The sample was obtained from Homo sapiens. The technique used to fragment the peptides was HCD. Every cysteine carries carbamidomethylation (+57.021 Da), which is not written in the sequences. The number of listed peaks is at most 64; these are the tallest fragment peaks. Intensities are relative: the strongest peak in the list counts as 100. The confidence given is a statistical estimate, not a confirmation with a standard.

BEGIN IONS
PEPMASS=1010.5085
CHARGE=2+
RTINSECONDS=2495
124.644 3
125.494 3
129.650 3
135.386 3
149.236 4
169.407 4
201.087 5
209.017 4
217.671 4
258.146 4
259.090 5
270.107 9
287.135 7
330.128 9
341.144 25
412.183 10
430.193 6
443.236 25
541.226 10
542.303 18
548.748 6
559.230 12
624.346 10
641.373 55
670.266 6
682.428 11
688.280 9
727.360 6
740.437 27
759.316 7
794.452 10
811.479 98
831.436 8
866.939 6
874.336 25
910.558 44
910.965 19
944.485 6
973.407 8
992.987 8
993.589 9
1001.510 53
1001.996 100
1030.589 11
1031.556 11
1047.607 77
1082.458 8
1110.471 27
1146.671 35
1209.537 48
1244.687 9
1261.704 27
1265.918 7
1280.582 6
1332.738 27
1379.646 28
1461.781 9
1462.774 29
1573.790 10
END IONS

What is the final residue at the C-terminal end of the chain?
Asparagine, N.

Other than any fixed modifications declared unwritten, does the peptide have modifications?
No, none.

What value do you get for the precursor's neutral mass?
2019.002 Da; that is (m/z − 1.00728) times 2.

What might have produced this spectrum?
EASAAEEADVHVAVVVRPGN
Confidence in the match: 99%

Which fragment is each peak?
287.135 is y3+, 443.236 is y4+, 542.303 is y5+, 641.373 is y6+, 740.437 is y7+, 811.479 is y8+, 1047.607 is y10+, 1146.671 is y11+, 1261.704 is y12+, 1332.738 is y13+, 1461.781 is y14+, 831.436 is y16++, 201.087 is b2+, 430.193 is b5+, 559.230 is b6+, 688.280 is b7+, 759.316 is b8+, 874.336 is b9+, 973.407 is b10+, 1110.471 is b11+, 1209.537 is b12+, 1280.582 is b13+, 1379.646 is b14+, 944.485 is b19++, 624.346 is y6-NH3+, 794.452 is y8-NH3+, 1030.589 is y10-NH3+, 1244.687 is y12-NH3+, 1573.790 is y15-NH3+, 270.107 is b3-H2O+, 341.144 is b4-H2O+, 412.183 is b5-H2O+, 541.226 is b6-H2O+, 670.266 is b7-H2O+, 1001.510 is precursor-H2O++, 1001.996 is precursor-NH3++, 330.128 is int(AEE)

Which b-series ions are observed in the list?
b2, b5, b6, b7, b8, b9, b10, b11, b12, b13, b14 and b19.

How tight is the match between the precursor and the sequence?
The calculated m/z is 1010.5083, so the error is +0.2 ppm.

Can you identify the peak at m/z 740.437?
The ion y7+ gives the peak at m/z 740.437; it corresponds to the last 7 residues (VVVRPGN), charge 1+.